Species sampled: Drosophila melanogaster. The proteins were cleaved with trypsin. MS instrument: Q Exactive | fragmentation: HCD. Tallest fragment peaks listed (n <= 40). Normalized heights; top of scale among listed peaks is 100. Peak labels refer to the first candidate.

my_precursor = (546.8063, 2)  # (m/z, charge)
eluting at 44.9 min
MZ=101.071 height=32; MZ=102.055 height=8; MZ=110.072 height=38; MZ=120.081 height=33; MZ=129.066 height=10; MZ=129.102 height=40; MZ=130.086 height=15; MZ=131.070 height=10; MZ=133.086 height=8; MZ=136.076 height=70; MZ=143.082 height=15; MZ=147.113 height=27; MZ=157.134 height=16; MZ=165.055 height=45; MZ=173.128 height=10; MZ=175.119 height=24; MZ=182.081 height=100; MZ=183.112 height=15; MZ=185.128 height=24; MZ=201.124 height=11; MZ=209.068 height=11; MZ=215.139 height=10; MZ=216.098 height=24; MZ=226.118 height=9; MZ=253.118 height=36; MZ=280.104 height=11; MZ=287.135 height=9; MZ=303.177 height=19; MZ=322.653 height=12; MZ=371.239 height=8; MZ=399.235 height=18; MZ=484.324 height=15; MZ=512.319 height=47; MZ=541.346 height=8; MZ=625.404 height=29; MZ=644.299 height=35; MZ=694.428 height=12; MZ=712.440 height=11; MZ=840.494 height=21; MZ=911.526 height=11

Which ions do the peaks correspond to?
182.081 is y1 +Y; 253.118 is y2 +A; 399.235 is b4; 512.319 is b5 +I; 625.404 is b6 +L; 712.440 is b7 +S; 840.494 is b8 +Q; 911.526 is b9 +A; 694.428 is b7-H2O; 371.239 is a4; 484.324 is a5; 287.135 is int. SQA; 101.071 is Q immonium; 136.076 is Y immonium

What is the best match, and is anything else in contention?
KGNVILSQAY (almost certain)

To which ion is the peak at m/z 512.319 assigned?
The peak at m/z 512.319 is b5: the first 5 residues (KGNVI), charge 1+.